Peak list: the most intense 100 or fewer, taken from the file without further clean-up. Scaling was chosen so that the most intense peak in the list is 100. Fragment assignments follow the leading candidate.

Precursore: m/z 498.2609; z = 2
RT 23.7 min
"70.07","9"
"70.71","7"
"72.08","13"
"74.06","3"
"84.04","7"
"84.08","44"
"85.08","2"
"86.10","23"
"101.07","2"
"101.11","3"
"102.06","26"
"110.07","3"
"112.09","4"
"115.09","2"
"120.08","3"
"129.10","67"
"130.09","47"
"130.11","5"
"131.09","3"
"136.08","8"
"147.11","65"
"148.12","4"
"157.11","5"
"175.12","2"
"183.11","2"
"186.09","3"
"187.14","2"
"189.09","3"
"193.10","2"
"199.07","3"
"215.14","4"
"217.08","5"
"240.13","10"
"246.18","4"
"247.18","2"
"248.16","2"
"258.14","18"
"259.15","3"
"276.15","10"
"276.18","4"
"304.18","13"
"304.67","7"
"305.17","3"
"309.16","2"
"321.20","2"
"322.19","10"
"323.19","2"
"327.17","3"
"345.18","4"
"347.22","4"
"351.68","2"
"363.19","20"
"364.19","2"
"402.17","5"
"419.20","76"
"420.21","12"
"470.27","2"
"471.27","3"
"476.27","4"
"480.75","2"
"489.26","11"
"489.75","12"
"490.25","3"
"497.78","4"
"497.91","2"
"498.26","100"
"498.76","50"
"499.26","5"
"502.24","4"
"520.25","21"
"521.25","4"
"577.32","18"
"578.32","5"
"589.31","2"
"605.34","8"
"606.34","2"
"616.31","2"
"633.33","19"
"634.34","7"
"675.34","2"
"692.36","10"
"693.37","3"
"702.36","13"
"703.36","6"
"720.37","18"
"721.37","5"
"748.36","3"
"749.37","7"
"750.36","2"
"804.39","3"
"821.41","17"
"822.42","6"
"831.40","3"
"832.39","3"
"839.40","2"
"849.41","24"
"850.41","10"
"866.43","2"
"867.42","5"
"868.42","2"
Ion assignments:
147.11: y1+
276.15: y2+
363.19: y3+
476.27: y4+
577.32: y5+
304.18: b2+
419.20: b3+
520.25: b4+
633.33: b5+
720.37: b6+
849.41: b7+
129.10: y1-H2O+
130.09: y1-NH3+
258.14: y2-H2O+
345.18: y3-H2O+
402.17: b3-NH3+
502.24: b4-H2O+
616.31: b5-NH3+
702.36: b6-H2O+
351.68: b6-H2O++
831.40: b7-H2O+
832.39: b7-NH3+
276.18: a2+
605.34: a5+
821.41: a7+
489.26: prec-H2O++
489.75: prec-NH3++
498.26: prec++
187.14: internal-TL-CO
189.09: internal-N(deam)T-CO
199.07: internal-N(deam)T-H2O
215.14: internal-TL
217.08: internal-N(deam)T
74.06: immonium T
84.04: immonium E-H2O
84.08: immonium K-NH3
86.10: immonium L/I
101.11: immonium K
102.06: immonium E
112.09: immonium R-NH3
120.08: immonium F
85.08: immonium K-NH3 iso1
130.11: y1-H2O+ iso1
131.09: y1-NH3+ iso1
148.12: y1+ iso1
259.15: y2-H2O+ iso1
364.19: y3+ iso1
420.21: b3+ iso1
498.76: prec++ iso1
499.26: prec++ iso2
521.25: b4+ iso1
578.32: y5+ iso1
606.34: a5+ iso1
634.34: b5+ iso1
703.36: b6-H2O+ iso1
721.37: b6+ iso1
822.42: a7+ iso1
850.41: b7+ iso1
Likeliest peptide: RFN(deam)TLSEK
Posterior probability: 99%
Molecular formula: C43H70N12O15
Explained intensity: 84%
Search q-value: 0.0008
Stretches of unproven order: R1-F2

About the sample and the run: Conditions of this sample: organism: Homo sapiens; material: dental calculus (archaeological). Proteins were cut into peptides with trypsin. Fragmentation was carried out by HCD, with Q Exactive Plus as the instrument.